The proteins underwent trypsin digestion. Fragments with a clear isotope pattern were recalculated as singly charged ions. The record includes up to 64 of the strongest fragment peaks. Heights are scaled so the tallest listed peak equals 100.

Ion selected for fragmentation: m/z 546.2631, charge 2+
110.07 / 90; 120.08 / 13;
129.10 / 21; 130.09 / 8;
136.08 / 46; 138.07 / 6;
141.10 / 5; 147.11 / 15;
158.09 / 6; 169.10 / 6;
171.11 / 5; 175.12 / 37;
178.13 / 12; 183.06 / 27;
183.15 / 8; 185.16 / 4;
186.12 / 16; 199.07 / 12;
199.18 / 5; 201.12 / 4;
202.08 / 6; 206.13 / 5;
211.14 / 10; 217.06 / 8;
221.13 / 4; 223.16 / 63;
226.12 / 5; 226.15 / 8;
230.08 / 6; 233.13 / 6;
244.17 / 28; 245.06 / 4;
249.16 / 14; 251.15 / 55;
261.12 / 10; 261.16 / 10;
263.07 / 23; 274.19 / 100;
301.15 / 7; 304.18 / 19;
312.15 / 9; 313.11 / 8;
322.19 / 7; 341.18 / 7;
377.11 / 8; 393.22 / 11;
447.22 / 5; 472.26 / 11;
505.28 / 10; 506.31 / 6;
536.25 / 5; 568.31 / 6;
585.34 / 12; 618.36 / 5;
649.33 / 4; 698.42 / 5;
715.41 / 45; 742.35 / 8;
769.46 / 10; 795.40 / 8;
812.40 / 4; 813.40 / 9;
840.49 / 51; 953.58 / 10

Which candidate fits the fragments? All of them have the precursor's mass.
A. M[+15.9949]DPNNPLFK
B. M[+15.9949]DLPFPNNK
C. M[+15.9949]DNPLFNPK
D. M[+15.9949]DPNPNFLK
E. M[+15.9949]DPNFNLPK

M[+15.9949]DNPLFNPK (C).

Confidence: high, 99%
Peak assignments:
147.11 → y1
244.17 → y2
505.28 → y4
618.36 → y5
715.41 → y6
263.07 → b2
377.11 → b3
129.10 → y1-H2O
130.09 → y1-NH3
226.15 → y2-H2O
341.18 → y3-NH3
199.07 → b2-CH4SO
245.06 → b2-H2O
313.11 → b3-CH4SO
120.08 → F immonium